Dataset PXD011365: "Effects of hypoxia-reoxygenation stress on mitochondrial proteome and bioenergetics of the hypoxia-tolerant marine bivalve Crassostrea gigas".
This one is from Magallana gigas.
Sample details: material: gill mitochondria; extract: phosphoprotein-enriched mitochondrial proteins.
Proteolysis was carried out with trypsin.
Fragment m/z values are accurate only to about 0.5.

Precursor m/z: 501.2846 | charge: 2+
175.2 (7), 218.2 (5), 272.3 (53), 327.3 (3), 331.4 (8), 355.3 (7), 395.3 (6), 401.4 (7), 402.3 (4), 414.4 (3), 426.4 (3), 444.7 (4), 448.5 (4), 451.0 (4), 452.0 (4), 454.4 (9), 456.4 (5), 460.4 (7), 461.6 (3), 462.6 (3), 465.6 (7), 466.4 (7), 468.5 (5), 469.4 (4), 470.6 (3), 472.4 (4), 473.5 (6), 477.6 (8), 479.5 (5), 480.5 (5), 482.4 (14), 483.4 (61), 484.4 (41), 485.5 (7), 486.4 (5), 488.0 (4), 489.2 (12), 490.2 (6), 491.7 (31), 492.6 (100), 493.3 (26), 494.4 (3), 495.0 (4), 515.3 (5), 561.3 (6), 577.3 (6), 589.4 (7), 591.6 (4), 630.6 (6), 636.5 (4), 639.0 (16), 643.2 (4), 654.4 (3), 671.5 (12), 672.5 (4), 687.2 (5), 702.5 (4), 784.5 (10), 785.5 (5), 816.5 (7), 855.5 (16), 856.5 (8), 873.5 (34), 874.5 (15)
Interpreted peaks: 218.2 y2; 331.4 y3; 460.4 y4; 589.4 y5; 702.5 y6; 816.5 y7; 873.5 y8; 671.5 b6; 784.5 b7; 855.5 b8; 395.3 b4-H2O; 654.4 b6-NH3; 272.3 a3; 492.6 parent-H2O 2+; 672.5 b6 iso1; 785.5 b7 iso1; 874.5 y8 iso1
Candidate sequences:
1. KGNLEEIAK: 0.99
Mods: none
Elemental formula: C43H76N12O15
Calculated monoisotopic mass: 1000.5553 Da
Explained intensity: 42%
Order taken from the database: none